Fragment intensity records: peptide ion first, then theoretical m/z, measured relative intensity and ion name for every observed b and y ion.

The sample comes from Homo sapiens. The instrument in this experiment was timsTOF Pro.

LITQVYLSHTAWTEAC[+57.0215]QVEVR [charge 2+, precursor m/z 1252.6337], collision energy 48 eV
403.230	45.4 "y3"
456.282	49.5 "b4"
555.350	100.0 "b5"
718.413	54.6 "b6"
790.388	23.7 "y6"
831.497	56.7 "b7"
1091.515	89.7 "y9"
1227.673	44.3 "b11"
1348.631	10.3 "y11"

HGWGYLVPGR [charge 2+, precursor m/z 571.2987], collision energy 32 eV
195.088	15.4 "b2"
329.193	75.7 "y3"
381.167	33.1 "b3"
428.262	19.5 "y4"
438.188	34.3 "b4"
541.346	30.8 "y5"
601.252	68.7 "b5"
704.409	5.9 "y6"
714.336	69.8 "b6"
761.430	74.0 "y7"
813.404	33.7 "b7"
910.457	23.7 "b8"
947.510	82.2 "y8"
967.478	20.7 "b9"
1004.531	100.0 "y9"

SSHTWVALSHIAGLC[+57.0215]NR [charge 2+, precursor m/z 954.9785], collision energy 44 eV
312.130	89.0 "b3"
413.178	97.0 "b4"
449.193	100.0 "y3"
562.277	85.0 "y4"
599.257	70.0 "b5"
619.298	46.0 "y5"
690.335	62.0 "y6"
698.326	97.0 "b6"
769.363	55.0 "b7"
803.419	91.0 "y7"
882.447	11.0 "b8"
940.478	32.0 "y8"
969.479	57.0 "b9"
1027.510	72.0 "y9"
1106.538	22.0 "b10"
1140.594	46.0 "y10"
1211.631	10.0 "y11"
1219.622	53.0 "b11"
1290.659	26.0 "b12"
1310.700	41.0 "y12"
1460.765	10.0 "b14"

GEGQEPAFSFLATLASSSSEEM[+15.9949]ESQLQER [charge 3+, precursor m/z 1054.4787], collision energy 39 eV
304.162	39.4 "y2"
372.151	42.6 "b4"
432.220	65.3 "y3"
501.194	31.5 "b5"
518.740	22.2 "y8 2+"
545.304	100.0 "y4"
583.261	47.7 "y9 2+"
598.247	20.8 "b6"
647.783	20.8 "y10 2+"
669.284	23.6 "b7"
673.363	38.9 "y5"
691.299	35.2 "y11 2+"
734.815	32.9 "y12 2+"
760.395	31.0 "y6"
778.331	16.7 "y13 2+"
816.352	48.6 "b8"
821.847	23.1 "y14 2+"
857.365	22.7 "y15 2+"
889.437	63.9 "y7"
903.384	37.0 "b9"
913.907	31.9 "y16 2+"
964.431	20.4 "y17 2+"
999.950	18.1 "y18 2+"
1036.473	25.9 "y8"
1050.453	4.6 "b10"
1056.492	20.8 "y19 2+"
1130.026	4.6 "y20 2+"
1163.537	17.1 "b11"
1165.515	19.4 "y9"
1173.542	32.4 "y21 2+"
1234.574	10.7 "b12"
1247.076	25.9 "y22 2+"
1294.558	4.6 "y10"
1331.121	28.2 "y24 2+"
1335.622	13.0 "b13"
1395.642	34.7 "y25 2+"
1468.622	5.6 "y12"
1488.182	19.0 "y27 2+"
1555.654	5.1 "y13"

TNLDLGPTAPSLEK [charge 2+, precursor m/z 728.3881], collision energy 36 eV
216.098	100.0 "b2"
329.182	52.7 "b3"
444.209	59.3 "b4"
557.293	93.4 "b5"
573.324	43.9 "y5"
614.314	50.5 "b6"
644.361	47.2 "y6"
745.409	48.3 "y7"
812.415	49.4 "b8"
842.462	71.4 "y8"
899.483	67.0 "y9"
1012.567	22.0 "y10"
1127.594	40.6 "y11"

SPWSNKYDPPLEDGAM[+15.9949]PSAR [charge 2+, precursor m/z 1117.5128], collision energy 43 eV
572.246	53.5 "b5"
577.276	42.4 "y5"
700.341	25.2 "b6"
705.335	43.4 "y7"
820.362	36.4 "y8"
863.405	20.2 "b7"
949.404	15.1 "y9"
978.432	100.0 "b8"
1256.594	36.4 "y12"
1371.621	27.3 "y13"
1529.691	45.5 "b13"

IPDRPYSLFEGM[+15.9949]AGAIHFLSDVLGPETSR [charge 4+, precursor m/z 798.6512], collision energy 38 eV
262.151	94.5 "y2"
326.171	40.2 "b3"
363.199	40.2 "y3"
380.203	9.4 "y7 2+"
415.214	69.3 "b7 2+"
471.756	79.5 "b8 2+"
492.241	30.7 "y4"
545.290	74.8 "b9 2+"
589.294	100.0 "y5"
609.811	29.9 "b10 2+"
646.315	88.2 "y6"
729.373	31.5 "y13 2+"
742.388	43.3 "b6"
759.400	50.4 "y7"
811.388	22.8 "b15 2+"
829.420	26.0 "b7"
849.944	37.8 "y16 2+"
858.468	21.3 "y8"
885.463	48.8 "y17 2+"
942.504	8.7 "b8"
958.980	38.6 "y18 2+"
973.495	11.0 "y9"
987.491	41.7 "y19 2+"
1052.012	34.6 "y20 2+"
1060.527	38.6 "y10"
1066.535	39.4 "b19 2+"
1089.573	22.8 "b9"
1125.547	37.8 "y21 2+"
1167.565	43.3 "b21 2+"
1217.099	36.2 "b22 2+"
1218.615	18.1 "b10"
1225.605	59.0 "y23 2+"
1275.637	33.9 "b11"
1320.679	29.9 "y12"
1457.738	7.9 "y13"

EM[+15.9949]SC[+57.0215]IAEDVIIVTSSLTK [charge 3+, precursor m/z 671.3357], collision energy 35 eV
248.160	20.3 "y2"
277.085	16.5 "b2"
361.245	13.9 "y3"
448.277	60.1 "y4"
481.300	36.1 "y9 2+"
524.148	67.1 "b4"
535.309	57.0 "y5"
636.356	100.0 "y6"
637.232	44.9 "b5"
708.269	27.9 "b6"
735.425	96.2 "y7"
837.312	35.4 "b7"
848.509	89.9 "y8"
952.339	31.6 "b8"
961.593	55.7 "y9"
1051.407	7.6 "b9"
1175.688	24.0 "y11"
1375.768	19.0 "y13"

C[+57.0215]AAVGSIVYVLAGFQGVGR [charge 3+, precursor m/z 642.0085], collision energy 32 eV
232.075	20.3 "b2"
232.140	24.7 "y2"
303.112	27.8 "b3"
331.209	22.5 "y3"
332.182	16.6 "y6 2+"
388.230	18.8 "y4"
396.212	21.6 "y8 2+"
402.181	13.4 "b4"
459.202	15.9 "b5"
502.288	14.1 "y10 2+"
516.289	14.7 "y5"
546.234	14.7 "b6"
633.354	17.8 "y12 2+"
659.318	20.6 "b7"
663.357	55.6 "y6"
689.896	19.7 "y13 2+"
720.379	88.1 "y7"
733.412	11.9 "y14 2+"
758.387	100.0 "b8"
791.416	78.4 "y8"
904.500	14.4 "y9"
921.450	14.1 "b9"
1003.568	9.1 "y10"
1020.518	19.4 "b10"
1166.632	18.4 "y11"

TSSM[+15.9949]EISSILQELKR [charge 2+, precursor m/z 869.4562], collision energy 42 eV
303.214	34.3 "y2"
416.298	32.8 "y3"
423.154	8.8 "b4"
545.341	50.3 "y4"
552.197	62.8 "b5"
665.281	62.8 "b6"
673.399	19.0 "y5"
752.313	21.2 "b7"
786.483	100.0 "y6"
839.345	43.1 "b8"
899.567	34.3 "y7"
986.599	41.6 "y8"
1073.631	28.5 "y9"
1186.715	9.5 "y10"
1315.758	8.0 "y11"
1322.614	30.7 "b12"

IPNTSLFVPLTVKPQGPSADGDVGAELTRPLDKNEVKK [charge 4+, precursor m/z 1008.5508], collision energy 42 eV
275.208	60.2 "y2"
325.187	72.3 "b3"
426.235	85.6 "b4"
513.267	60.2 "b5"
626.351	80.7 "b6"
720.930	54.2 "y12 2+"
745.457	14.5 "y6"
754.448	13.3 "b14 2+"
773.419	75.9 "b7"
872.488	59.0 "b8"
1078.071	65.1 "y20 2+"
1082.625	45.8 "b10"
1170.114	100.0 "y22 2+"
1198.624	61.4 "y23 2+"
1311.180	74.7 "y25 2+"

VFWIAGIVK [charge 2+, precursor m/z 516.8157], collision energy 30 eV
247.144	19.1 "b2"
359.265	5.2 "y3"
416.287	50.6 "y4"
433.223	10.8 "b3"
487.324	100.0 "y5"
600.408	64.2 "y6"
674.366	13.1 "b6"
786.487	90.4 "y7"
933.556	17.1 "y8"

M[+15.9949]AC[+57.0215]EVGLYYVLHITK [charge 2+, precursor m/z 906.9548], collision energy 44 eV
379.110	100.0 "b3"
498.303	35.2 "y4"
508.153	69.0 "b4"
607.221	42.3 "b5"
710.456	38.0 "y6"
873.519	49.3 "y7"
1103.454	33.8 "b9"
1206.688	63.4 "y10"

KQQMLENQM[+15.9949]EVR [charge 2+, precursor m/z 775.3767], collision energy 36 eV
274.187	70.2 "y2"
385.219	89.3 "b3"
516.260	45.2 "b4"
550.265	66.7 "y4"
629.344	73.8 "b5"
758.387	82.1 "b6"
792.367	100.0 "y6"
872.429	28.6 "b7"
921.409	54.8 "y7"
1000.488	34.5 "b8"
1034.494	86.9 "y8"
1165.534	28.6 "y9"
1293.593	13.1 "y10"